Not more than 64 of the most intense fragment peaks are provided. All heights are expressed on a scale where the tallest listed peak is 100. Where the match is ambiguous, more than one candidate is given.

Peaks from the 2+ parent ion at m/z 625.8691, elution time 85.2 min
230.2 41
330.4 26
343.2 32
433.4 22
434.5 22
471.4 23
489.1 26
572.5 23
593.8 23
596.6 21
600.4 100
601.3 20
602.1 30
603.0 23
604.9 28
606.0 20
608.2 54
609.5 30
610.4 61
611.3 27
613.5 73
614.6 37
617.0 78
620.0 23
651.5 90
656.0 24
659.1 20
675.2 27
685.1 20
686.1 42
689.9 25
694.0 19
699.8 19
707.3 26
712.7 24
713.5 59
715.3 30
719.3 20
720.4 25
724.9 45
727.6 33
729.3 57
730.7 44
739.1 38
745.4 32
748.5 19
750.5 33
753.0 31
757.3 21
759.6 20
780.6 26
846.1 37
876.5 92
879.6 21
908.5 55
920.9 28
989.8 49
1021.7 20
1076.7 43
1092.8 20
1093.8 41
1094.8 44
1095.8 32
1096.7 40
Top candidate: [TMT6plex]-LQELYISR - 99%
Chemical formula: C54[13C]4H96N13[15N]O16 | Monoisotopic mass: 1249.7233 Da | Explained intensity: 29% | Backbone bonds with an ion: 7 of 7 | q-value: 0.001 | Protein: Toll-like receptor 2 (Tlr2, Q9QUN7) | Location: 479-486 | Organism: Mus musculus | Observed mass: 1249.724 Da
Fragment assignments:
- 651.5: y5+
- 908.5: y7+
- 343.2: b1+
- 471.4: b2+
- 600.4: b3+
- 713.5: b4+
- 876.5: b5+
- 989.8: b6+
- 1076.7: b7+
- 572.5: a3+
- 617.0: parent-H2O++
- 601.3: b3+ iso1

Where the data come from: The material is from Mus musculus. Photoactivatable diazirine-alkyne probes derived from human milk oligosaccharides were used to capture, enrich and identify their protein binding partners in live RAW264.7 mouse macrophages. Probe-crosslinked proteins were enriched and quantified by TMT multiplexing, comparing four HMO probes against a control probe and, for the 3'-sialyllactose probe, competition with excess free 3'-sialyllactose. The sample: strain: RAW 264.7; material: macrophage cells; extract: streptavidin enrichment of probe-crosslinked proteins. The sample was digested using trypsin. The technique used to fragment the peptides was CID. Fragment m/z values are accurate only to about 0.5.